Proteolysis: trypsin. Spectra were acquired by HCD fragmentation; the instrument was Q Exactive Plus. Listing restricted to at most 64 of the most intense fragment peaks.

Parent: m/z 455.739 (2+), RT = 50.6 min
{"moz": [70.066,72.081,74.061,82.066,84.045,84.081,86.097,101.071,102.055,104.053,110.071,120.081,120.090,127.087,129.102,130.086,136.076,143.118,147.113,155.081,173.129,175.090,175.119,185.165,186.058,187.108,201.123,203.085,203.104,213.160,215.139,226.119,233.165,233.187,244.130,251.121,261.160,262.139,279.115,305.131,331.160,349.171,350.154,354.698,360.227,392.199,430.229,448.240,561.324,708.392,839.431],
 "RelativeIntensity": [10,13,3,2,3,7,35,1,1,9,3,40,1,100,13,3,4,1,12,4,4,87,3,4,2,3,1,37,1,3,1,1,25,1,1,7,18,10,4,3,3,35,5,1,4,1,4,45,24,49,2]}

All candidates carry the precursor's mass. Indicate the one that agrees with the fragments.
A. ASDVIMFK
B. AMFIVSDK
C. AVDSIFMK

(B)

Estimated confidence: 99%
Explained peaks:
m/z 147.113: y1
m/z 262.139: y2
m/z 349.171: y3
m/z 448.240: y4
m/z 561.324: y5
m/z 708.392: y6
m/z 354.698: y6²⁺
m/z 839.431: y7
m/z 203.085: b2
m/z 350.154: b3
m/z 129.102: y1-H2O
m/z 130.086: y1-NH3
m/z 244.130: y2-H2O
m/z 331.160: y3-H2O
m/z 430.229: y4-H2O
m/z 175.090: a2
m/z 185.165: int. IV-CO
m/z 187.108: int. VS
m/z 213.160: int. IV
m/z 233.165: int. FI-CO
m/z 251.121: int. MF-CO
m/z 261.160: int. FI
m/z 279.115: int. MF
m/z 360.227: int. FIV
m/z 392.199: int. MFI
m/z 72.081: imm. V
m/z 84.081: imm. K-NH3
m/z 86.097: imm. L/I
m/z 104.053: imm. M
m/z 120.081: imm. F